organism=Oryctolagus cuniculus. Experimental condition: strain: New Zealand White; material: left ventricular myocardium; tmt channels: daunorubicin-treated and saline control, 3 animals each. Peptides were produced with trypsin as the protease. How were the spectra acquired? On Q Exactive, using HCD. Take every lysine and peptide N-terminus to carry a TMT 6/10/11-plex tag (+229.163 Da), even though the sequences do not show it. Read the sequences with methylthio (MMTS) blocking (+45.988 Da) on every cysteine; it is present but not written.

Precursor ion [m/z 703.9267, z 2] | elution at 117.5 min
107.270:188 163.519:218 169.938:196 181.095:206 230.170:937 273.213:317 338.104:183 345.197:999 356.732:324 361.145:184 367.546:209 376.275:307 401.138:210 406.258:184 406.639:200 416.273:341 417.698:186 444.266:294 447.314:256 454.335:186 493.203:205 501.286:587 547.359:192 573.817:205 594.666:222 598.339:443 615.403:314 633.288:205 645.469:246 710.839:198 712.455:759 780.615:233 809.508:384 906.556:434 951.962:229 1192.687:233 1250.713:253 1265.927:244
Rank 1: DVGPPPPAAK
Confidence: high, 99%
Mods: only the fixed ones; Precursor error: +3.8 ppm; Explained intensity: 54%; Bond coverage: 8 of 9; Species: Oryctolagus cuniculus; Order taken from the database: P7-A8
Peak annotations:
intact tag 230.170
b1 345.197
y5^2 356.732
y1 376.275
a2 416.273
b2 444.266
y2 447.314
b3 501.286
b4 598.339
y4 615.403
y5 712.455
y6 809.508
y7 906.556